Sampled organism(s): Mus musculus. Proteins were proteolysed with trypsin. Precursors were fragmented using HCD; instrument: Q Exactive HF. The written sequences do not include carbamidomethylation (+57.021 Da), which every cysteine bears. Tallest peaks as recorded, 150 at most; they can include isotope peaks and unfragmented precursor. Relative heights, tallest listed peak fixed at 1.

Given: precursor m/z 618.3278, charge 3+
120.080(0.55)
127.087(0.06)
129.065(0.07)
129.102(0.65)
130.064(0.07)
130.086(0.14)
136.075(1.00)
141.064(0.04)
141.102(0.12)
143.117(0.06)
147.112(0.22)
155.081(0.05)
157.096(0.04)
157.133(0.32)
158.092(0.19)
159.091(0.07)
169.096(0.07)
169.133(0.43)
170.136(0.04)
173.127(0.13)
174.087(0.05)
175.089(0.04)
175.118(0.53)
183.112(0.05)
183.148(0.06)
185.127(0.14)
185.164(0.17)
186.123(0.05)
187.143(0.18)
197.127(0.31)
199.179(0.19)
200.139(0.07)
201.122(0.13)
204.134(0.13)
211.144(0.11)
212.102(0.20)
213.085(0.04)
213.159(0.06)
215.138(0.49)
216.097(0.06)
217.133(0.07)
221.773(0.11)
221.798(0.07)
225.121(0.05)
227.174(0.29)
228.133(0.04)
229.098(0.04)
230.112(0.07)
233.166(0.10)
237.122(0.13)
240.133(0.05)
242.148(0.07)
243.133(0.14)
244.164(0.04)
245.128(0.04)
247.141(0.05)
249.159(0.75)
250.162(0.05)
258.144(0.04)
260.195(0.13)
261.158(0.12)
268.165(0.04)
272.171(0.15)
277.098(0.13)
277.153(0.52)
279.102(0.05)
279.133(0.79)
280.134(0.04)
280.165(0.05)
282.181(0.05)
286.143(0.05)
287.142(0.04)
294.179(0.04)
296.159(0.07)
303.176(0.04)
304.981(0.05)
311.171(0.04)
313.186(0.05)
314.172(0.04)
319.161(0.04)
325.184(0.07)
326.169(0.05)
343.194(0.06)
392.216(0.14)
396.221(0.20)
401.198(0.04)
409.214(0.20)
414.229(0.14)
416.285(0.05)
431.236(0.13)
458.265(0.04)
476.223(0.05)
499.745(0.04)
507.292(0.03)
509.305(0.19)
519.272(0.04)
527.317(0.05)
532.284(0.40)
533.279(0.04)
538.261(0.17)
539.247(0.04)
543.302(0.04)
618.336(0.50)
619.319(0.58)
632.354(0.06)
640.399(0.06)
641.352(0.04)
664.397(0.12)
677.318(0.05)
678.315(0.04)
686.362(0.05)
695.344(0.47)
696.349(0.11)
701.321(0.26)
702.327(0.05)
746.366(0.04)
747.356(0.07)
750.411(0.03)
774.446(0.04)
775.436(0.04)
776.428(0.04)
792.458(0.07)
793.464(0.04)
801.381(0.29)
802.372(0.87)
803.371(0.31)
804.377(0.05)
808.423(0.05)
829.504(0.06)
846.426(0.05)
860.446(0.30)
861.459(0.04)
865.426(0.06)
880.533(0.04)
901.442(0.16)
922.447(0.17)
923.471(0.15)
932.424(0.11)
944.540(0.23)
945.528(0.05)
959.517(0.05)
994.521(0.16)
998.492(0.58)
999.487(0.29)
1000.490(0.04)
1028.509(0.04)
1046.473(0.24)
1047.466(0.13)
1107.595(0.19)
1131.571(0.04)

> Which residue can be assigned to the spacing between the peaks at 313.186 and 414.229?
The spacing comes out at 101.043. That corresponds to threonine (T), residue mass 101.048.

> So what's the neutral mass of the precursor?
By the relation M = (m/z − 1.00728) × 3, M is 1851.962 Da.

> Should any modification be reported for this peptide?
The answer is no.

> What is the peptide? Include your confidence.
ALQTILSQPVTYEAYR, 0.99

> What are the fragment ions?
immonium Y at 136.075 | a2 at 157.133 | y1-NH3 at 158.092 | y1 at 175.118 | b2 at 185.127 | b3-NH3 at 296.159 | b3 at 313.186 | int. QPV at 325.184 | int. LQT at 343.194 | b4-H2O at 396.221 | y3 at 409.214 | b4 at 414.229 | y8++ at 499.745 | b5-H2O at 509.305 | b5 at 527.317 | y4 at 538.261 | b6 at 640.399 | y5 at 701.321 | y5 isotope at 702.327 | y6 at 802.372 | y6 isotope at 803.371 | y6 2nd isotope at 804.377 | y7 at 901.442 | y8 at 998.492 | y8 isotope at 999.487 | y8 2nd isotope at 1000.490
Probable second peptide in the scan: ELAMQTFGVLK/2 at m/z 618.83, with y1 at 147.112 | b2 at 243.133 | y2 at 260.195 | b3 at 314.172 | y4 at 416.285 | y6 at 664.397 | y7 at 792.458